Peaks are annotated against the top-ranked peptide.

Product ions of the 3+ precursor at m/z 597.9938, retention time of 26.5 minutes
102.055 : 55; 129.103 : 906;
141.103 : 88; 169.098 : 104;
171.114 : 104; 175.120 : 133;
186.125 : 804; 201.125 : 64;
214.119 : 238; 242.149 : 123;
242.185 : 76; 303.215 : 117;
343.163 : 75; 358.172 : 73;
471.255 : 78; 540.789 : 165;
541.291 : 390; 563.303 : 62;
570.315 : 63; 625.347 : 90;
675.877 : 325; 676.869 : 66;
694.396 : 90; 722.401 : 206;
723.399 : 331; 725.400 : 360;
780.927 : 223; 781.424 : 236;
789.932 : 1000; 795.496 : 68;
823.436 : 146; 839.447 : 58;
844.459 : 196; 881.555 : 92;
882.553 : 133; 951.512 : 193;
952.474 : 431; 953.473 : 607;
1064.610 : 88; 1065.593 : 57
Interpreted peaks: 102.055 imm. E | 175.120 y1 | 186.125 a2 | 201.125 int(VT) | 214.119 b2 | 242.185 int(LK) | 303.215 y2 | 343.163 b3 | 540.789 b10-H2O^2 | 625.347 y10^2 | 675.877 y11^2 | 694.396 y5 | 725.400 y12^2 | 780.927 y13-H2O^2 | 781.424 y13-NH3^2 | 789.932 y13^2 | 823.436 y6 | 1064.610 y8
Peptide candidates: {"NVEVTNALKEYVEKR": "high"}
Formula: C78H130N22O26
Mass error: +3.9 ppm
Share of listed intensity explained: 49%
Bond coverage: 9 of 14
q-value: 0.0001
Precursor neutral mass: 1790.960 Da
Stretches of unproven order: N1-V2, N6-A7, L8-K9, Y11-E13

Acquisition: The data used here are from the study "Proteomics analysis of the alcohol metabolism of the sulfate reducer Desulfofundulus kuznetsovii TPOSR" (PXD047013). The sample was taken from Desulfofundulus sp. TPOSR. Sample details: strain: TPOSR (DSM 110707); genome: GCF_011393055.1; material: cells; treatment: lactate (20 mM) as electron donor; time: mid-exponential phase. The protease used was trypsin. For these measurements the instrument was Orbitrap Exploris 480 and fragmentation was done by HCD.